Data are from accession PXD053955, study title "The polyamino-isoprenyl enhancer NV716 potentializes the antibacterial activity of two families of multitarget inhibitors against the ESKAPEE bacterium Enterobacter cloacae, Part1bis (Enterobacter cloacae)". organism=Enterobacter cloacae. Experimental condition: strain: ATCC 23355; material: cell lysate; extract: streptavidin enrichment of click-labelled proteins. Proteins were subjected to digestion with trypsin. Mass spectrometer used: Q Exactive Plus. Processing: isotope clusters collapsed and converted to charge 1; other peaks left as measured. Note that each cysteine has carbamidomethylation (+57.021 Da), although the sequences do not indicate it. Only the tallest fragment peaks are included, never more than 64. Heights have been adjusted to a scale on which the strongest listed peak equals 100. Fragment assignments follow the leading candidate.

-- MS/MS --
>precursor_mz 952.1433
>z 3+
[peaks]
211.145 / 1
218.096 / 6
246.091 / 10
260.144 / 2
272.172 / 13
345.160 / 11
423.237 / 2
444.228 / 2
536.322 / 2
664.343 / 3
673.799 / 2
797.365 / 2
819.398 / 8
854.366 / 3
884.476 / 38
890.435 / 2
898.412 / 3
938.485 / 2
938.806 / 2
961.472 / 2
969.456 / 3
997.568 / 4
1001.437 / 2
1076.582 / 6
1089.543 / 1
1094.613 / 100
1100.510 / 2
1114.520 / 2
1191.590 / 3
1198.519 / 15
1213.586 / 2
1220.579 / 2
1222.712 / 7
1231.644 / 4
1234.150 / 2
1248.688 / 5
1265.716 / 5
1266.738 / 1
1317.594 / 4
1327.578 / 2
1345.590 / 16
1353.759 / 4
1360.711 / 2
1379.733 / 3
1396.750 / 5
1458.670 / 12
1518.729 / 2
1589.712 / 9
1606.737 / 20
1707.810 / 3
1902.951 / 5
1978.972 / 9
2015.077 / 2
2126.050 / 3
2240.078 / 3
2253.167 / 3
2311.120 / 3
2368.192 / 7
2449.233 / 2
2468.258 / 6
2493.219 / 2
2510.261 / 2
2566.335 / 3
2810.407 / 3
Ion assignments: y3 at 423.24, y4 at 536.32, y7 at 884.48, y8 at 997.57, y9 at 1094.61, y10 at 1265.72, y11 at 1396.75, y21 at 2510.26, b2 at 246.09, b3 at 345.16, b4 at 444.23, b7 at 797.37, b8 at 898.41, b9 at 969.46, b11 at 1198.52, b12 at 1345.59, b13 at 1458.67, b14 at 1589.71, y10-17 at 1248.69, y11-17 at 1379.73, y18-17(2+) at 1089.54, b12-18 at 1327.58, a2 at 218.10, a12 at 1317.59, internal PL at 211.15
Call: NMVVDTHTANDFIMK(carb)PLPNHLFTR
Probability correct: 90%
Modifications: carbamylation on K15
Cleavages seen: 15 of 23
Measured neutral mass: 2853.408 Da